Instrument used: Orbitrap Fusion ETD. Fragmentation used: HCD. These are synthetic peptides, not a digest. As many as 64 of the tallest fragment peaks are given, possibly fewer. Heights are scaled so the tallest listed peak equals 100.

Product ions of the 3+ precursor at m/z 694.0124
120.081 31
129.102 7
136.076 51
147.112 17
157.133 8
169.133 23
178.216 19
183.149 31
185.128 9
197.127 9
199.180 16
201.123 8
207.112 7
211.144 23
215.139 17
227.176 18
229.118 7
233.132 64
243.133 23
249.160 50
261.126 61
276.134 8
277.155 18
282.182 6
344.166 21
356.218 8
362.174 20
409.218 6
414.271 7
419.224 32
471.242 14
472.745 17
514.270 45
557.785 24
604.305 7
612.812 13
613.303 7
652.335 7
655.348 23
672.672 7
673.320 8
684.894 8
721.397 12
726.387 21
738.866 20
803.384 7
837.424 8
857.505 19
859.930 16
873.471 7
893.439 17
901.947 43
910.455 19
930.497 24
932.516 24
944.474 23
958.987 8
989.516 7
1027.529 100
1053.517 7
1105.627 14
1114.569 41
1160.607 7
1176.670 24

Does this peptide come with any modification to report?
Yes, modified as follows: oxidation on M1.

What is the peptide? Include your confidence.
M(+15.99)LTLESFQSPGFAHVSGQK
Probability correct: 0.99

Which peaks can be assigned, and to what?
y10 at 1027.529, a2 at 233.132, b2 at 261.126, y10^2+ at 514.270, y17-NH3^2+ at 901.947, y11 at 1114.569, y4 at 419.224, immonium F at 120.081, y9 at 930.497, y11^2+ at 557.785, y6 at 655.348, LE internal at 243.133, y7 at 726.387, b3-H2O at 344.166, y14^2+ at 738.866, b3 at 362.174, y17^2+ at 910.455, LT internal at 215.139, y1 at 147.112, y16^2+ at 859.930, y12-H2O^2+ at 612.812, b2-CH4SO at 197.127, FQ internal at 276.134, b6-H2O at 673.320, y12-NH3^2+ at 613.303, y8 at 873.471, b5 at 604.305, y15^2+ at 803.384, y1-H2O at 129.102, precursor-CH4SO^3+ at 672.672

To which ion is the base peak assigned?
Peak at m/z 1027.529, assigned y10: the last 10 residues (PGFAHVSGQK), charge 1+.

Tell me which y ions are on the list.
y1, y4, y6, y7, y8, y9, y10, y11, y14, y15, y16 and y17.